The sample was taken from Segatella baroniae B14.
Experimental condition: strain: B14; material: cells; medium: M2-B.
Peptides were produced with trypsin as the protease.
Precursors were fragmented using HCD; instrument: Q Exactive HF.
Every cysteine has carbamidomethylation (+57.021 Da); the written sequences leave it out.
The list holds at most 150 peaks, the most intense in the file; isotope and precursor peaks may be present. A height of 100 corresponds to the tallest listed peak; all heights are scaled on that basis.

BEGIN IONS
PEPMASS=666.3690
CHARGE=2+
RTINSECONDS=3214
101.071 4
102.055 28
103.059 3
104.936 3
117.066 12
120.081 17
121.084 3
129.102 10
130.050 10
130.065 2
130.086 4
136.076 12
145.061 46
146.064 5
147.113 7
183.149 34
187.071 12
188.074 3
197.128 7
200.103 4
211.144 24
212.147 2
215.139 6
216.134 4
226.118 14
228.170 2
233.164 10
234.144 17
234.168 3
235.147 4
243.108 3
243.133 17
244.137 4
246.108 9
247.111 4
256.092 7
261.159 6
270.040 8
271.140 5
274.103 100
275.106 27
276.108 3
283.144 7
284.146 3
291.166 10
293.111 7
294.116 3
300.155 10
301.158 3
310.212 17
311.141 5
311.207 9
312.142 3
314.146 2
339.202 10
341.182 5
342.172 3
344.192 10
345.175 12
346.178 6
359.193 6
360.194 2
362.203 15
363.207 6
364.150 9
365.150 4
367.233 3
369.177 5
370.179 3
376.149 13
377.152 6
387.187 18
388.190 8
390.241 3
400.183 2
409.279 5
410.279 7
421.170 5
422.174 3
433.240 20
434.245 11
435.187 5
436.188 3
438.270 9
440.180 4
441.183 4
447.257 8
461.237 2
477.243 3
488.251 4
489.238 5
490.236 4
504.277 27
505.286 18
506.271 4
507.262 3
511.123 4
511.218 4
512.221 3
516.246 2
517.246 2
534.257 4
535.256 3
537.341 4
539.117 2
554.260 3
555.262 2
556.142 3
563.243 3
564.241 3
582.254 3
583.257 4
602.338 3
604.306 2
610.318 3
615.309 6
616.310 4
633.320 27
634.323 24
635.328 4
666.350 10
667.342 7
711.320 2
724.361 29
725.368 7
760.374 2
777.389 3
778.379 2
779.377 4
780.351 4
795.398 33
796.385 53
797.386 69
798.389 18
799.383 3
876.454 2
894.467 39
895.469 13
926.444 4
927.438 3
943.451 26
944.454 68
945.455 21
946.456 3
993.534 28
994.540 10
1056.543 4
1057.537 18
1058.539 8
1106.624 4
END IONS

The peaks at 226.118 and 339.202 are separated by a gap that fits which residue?
Gap 113.084: leucine or isoleucine (L/I), residue mass 113.084.

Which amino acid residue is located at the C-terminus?
Lysine, symbol K.

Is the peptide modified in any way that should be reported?
No.

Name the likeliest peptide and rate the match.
{"GAPIVVAGGYGVGSK": "secure, 99%"}

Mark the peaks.
147.11,y1
234.14,y2
291.17,y3
447.26,y5
610.32,y6
724.36,y8
795.40,y9
894.47,y10
993.53,y11
1106.62,y12
602.34,y13(2+)
226.12,b3
339.20,b4
438.27,b5
537.34,b6
129.10,y1-H2O
130.09,y1-NH3
216.13,y2-H2O
777.39,y9-H2O
778.38,y9-NH3
876.45,y10-H2O
101.07,a2
311.21,a4
310.21,int. PIV
409.28,int. PIVV
136.08,immonium Y
235.15,y2 iso1
725.37,y8 iso1
895.47,y10 iso1
994.54,y11 iso1
Probable second peptide in the scan: SGELFYEAAQSK, charge 2, m/z 665.32; its peaks: b2 145.06, b3 274.10, y3 362.20, b4 387.19, y4 433.24, y5 504.28, b5 534.26, y6 633.32, y7 796.39, y8 943.45